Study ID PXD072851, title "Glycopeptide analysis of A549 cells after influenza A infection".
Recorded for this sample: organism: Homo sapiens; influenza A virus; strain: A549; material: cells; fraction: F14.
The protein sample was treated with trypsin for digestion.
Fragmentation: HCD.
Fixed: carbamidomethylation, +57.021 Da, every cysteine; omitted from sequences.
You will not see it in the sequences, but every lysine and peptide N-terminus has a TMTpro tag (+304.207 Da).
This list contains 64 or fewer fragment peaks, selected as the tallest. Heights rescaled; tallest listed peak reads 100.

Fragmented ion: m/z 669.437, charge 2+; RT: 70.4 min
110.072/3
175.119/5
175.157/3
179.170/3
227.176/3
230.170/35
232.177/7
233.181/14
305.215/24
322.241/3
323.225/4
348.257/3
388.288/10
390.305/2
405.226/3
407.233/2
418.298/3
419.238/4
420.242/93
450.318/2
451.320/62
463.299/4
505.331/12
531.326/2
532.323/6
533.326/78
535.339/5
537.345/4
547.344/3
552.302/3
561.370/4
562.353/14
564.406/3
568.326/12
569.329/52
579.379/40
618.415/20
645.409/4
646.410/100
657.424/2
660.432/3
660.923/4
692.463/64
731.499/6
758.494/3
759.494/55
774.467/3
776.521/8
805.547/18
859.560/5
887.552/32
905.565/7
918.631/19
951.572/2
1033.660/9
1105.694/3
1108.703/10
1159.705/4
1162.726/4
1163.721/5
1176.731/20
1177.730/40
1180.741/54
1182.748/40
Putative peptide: DLLGALK, low or DILGALK, low
The sequence fits with Ile and with Leu.
Measured neutral mass: 1336.859 Da
Assignments for the first candidate:
b3: 646.410
b1: 420.242
b2: 533.326
y4: 692.463
y1: 451.320
b6: 887.552
tag ion: 305.215
a3: 618.415
y6: 918.631
y5: 805.547
a2: 505.331
a6: 859.560
p-NH3^2: 660.923
internal LL: 227.176
y2: 564.406
b5: 774.467
p-H2O^2: 660.432